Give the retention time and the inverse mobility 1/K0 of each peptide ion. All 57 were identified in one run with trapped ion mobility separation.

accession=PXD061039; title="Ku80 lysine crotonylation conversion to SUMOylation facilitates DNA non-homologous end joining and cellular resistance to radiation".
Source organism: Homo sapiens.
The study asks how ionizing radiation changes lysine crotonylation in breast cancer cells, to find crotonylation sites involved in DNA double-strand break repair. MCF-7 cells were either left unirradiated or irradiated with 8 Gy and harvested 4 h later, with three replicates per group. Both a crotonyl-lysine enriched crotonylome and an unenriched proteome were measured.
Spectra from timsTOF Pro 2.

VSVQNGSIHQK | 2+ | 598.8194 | 0.3 min | 0.939
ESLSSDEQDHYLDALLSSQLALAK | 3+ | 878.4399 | 75.4 min | 0.990
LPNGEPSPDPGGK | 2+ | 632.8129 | 9.8 min | 0.923
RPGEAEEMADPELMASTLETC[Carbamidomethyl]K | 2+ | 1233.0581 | 48.0 min | 1.287
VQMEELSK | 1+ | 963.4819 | 10.9 min | 1.137
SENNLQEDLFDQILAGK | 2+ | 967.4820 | 76.7 min | 1.171
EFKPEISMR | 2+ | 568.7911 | 20.5 min | 0.928
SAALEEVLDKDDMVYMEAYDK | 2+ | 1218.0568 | 64.0 min | 1.304
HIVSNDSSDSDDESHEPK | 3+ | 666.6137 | 4.3 min | 0.944
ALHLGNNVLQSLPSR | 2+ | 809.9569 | 39.5 min | 1.091
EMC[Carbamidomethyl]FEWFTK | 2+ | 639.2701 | 58.5 min | 0.929
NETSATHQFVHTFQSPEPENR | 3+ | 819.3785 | 20.6 min | 0.978
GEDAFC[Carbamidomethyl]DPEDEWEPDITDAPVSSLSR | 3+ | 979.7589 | 69.8 min | 1.016
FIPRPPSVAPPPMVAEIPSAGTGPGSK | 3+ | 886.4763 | 58.3 min | 1.034
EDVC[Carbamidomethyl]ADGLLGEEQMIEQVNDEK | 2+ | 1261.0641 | 63.6 min | 1.300
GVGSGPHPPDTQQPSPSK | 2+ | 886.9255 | 6.9 min | 1.070
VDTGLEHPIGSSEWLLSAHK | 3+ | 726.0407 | 44.6 min | 0.991
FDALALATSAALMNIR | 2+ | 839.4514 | 81.7 min | 1.089
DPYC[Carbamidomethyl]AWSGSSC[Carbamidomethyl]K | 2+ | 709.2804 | 17.4 min | 0.969
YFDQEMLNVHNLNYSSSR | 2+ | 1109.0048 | 45.2 min | 1.229
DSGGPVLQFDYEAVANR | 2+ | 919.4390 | 57.4 min | 1.125
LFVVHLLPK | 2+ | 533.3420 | 44.3 min | 0.941
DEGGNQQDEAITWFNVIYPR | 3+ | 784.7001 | 80.9 min | 1.000
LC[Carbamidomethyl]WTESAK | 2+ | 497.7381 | 14.1 min | 0.843
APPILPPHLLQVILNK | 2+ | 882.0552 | 76.9 min | 1.176
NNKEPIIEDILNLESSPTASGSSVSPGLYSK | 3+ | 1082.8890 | 74.6 min | 1.089
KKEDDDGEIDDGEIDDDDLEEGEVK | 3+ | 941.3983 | 29.4 min | 0.973
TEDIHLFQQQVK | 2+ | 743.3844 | 25.9 min | 1.041
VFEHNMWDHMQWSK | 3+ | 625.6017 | 36.0 min | 0.861
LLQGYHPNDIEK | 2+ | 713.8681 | 15.8 min | 1.038
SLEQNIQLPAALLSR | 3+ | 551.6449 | 65.8 min | 0.864
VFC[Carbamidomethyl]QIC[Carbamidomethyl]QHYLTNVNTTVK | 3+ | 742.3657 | 37.2 min | 0.937
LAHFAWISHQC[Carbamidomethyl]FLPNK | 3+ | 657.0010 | 43.6 min | 0.924
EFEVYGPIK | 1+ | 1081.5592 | 35.7 min | 1.216
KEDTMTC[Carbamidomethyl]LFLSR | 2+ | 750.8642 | 36.8 min | 1.019
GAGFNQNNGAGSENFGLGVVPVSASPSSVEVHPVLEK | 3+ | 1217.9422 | 63.6 min | 1.121
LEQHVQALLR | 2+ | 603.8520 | 20.3 min | 0.963
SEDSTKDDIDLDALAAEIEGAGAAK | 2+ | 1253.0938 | 72.2 min | 1.308
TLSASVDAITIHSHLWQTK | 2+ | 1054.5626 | 45.5 min | 1.325
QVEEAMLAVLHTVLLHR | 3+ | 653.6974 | 78.6 min | 0.927
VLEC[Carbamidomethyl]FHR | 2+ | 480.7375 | 8.9 min | 0.825
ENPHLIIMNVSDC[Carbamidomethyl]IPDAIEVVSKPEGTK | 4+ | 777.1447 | 71.2 min | 0.992
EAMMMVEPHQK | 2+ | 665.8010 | 12.5 min | 0.992
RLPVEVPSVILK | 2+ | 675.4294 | 49.6 min | 1.009
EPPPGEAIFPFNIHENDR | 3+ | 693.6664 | 53.7 min | 0.916
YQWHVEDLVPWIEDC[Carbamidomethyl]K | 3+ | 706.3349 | 75.9 min | 0.881
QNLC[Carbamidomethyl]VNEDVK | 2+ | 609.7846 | 12.0 min | 0.922
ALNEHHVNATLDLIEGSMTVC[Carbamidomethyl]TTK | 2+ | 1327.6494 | 50.2 min | 1.353
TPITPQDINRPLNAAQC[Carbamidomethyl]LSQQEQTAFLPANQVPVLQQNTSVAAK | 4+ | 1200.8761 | 73.4 min | 1.059
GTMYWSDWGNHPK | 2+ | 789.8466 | 29.8 min | 1.071
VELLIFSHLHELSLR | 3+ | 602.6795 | 66.3 min | 0.886
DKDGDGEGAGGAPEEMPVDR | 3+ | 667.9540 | 15.1 min | 0.847
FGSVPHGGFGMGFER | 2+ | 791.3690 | 37.0 min | 1.056
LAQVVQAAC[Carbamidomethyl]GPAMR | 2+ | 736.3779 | 24.9 min | 1.028
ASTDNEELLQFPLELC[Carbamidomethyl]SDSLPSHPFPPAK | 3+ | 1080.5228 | 78.0 min | 1.067
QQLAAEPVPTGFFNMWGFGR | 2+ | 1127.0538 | 83.3 min | 1.231
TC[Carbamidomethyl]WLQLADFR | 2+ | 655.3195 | 63.8 min | 0.953